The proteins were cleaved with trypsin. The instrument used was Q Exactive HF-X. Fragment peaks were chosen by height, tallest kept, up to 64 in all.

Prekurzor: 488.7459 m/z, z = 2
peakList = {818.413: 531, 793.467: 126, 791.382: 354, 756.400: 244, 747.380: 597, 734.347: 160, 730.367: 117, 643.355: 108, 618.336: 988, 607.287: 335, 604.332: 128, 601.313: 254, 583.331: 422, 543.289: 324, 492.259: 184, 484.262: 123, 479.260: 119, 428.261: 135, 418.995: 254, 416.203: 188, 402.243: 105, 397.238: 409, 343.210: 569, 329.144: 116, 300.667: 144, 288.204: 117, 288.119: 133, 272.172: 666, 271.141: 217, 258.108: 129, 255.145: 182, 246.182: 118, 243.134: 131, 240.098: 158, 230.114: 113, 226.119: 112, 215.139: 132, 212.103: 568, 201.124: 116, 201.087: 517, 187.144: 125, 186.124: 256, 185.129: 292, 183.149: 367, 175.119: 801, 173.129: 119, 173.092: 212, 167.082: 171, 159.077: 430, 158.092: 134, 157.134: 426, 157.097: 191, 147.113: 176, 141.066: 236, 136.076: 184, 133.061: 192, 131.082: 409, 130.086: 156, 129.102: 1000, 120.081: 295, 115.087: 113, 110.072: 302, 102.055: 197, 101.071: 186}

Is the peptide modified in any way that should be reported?
None to report.

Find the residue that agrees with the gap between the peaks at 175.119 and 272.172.
The observed gap, 97.053, agrees with the residue mass of proline (P), 97.053.

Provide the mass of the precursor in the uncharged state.
975.477 Da, calculated as (m/z − 1.00728) × 2.

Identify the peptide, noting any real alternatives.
{"ASAEQFAPR": "firm"}

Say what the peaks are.
- Q immonium, 101.071
- E immonium, 102.055
- F immonium, 120.081
- a2, 131.082
- b2-H2O, 141.066
- y1-NH3, 158.092
- b2, 159.077
- y1, 175.119
- b3-H2O, 212.103
- b3, 230.114
- y2-NH3, 255.145
- y2, 272.172
- internal-SAE, 288.119
- internal-AEQ, 329.144
- y3, 343.210
- y5-NH3, 601.313
- y5, 618.336
- y6, 747.380
- y7, 818.413

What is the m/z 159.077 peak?
The m/z 159.077 peak is b2, meaning the first 2 residues (AS), charge 1+.

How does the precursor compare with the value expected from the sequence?
Taking 488.7460 as the calculated m/z, the error equals -0.2 ppm.

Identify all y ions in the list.
y1, y2, y3, y5, y6 and y7.